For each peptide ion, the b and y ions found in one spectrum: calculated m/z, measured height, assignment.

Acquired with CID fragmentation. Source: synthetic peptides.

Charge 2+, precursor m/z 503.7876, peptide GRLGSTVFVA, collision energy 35
* 189.1234 = 12 [y2]
* 214.1299 = 1 [b2]
* 236.1373 = 1 [b5++]
* 327.2139 = 1 [b3]
* 336.1918 = 11 [y3]
* 336.1954 = 11 [b7++]
* 384.2354 = 1 [b4]
* 435.2602 = 1 [y4]
* 459.2638 = 100 [b9++]
* 471.2674 = 2 [b5]
* 475.2769 = 1 [y9++]
* 536.3079 = 1 [y5]
* 572.3151 = 2 [b6]
* 623.3399 = 1 [y6]
* 671.3835 = 23 [b7]
* 680.3614 = 1 [y7]
* 793.4454 = 1 [y8]
* 818.4519 = 44 [b8]
* 917.5203 = 3 [b9]

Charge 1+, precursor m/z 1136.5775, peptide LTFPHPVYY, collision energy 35
* 345.1445 = 8 [y2]
* 362.2074 = 1 [b3]
* 444.2129 = 1 [y3]
* 459.2602 = 1 [b4]
* 541.2657 = 49 [y4]
* 596.3191 = 50 [b5]
* 678.3246 = 12 [y5]
* 693.3719 = 6 [b6]
* 775.3774 = 89 [y6]
* 792.4403 = 54 [b7]
* 922.4457 = 19 [y7]
* 955.5036 = 100 [b8]
* 1023.4935 = 4 [y8]

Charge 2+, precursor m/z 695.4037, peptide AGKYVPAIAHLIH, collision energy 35
* 257.1608 = 3 [b3]
* 269.1608 = 2 [y2]
* 344.1949 = 1 [b7++]
* 352.2161 = 1 [y6++]
* 382.2449 = 2 [y3]
* 420.2242 = 14 [b4]
* 436.2554 = 1 [b9++]
* 436.2610 = 1 [y8++]
* 519.2925 = 53 [b5]
* 519.3038 = 53 [y4]
* 561.3269 = 5 [b11++]
* 567.3269 = 2 [y10++]
* 590.3409 = 11 [y5]
* 616.3453 = 2 [b6]
* 617.8690 = 9 [b12++]
* 631.3744 = 7 [y11++]
* 659.8851 = 3 [y12++]
* 703.4250 = 1 [y6]
* 774.4621 = 2 [y7]
* 800.4665 = 8 [b8]
* 871.5036 = 100 [b9]
* 871.5148 = 100 [y8]
* 970.5833 = 15 [y9]
* 1008.5625 = 2 [b10]
* 1121.6466 = 5 [b11]
* 1133.6466 = 12 [y10]
* 1234.7307 = 19 [b12]
* 1261.7416 = 1 [y11]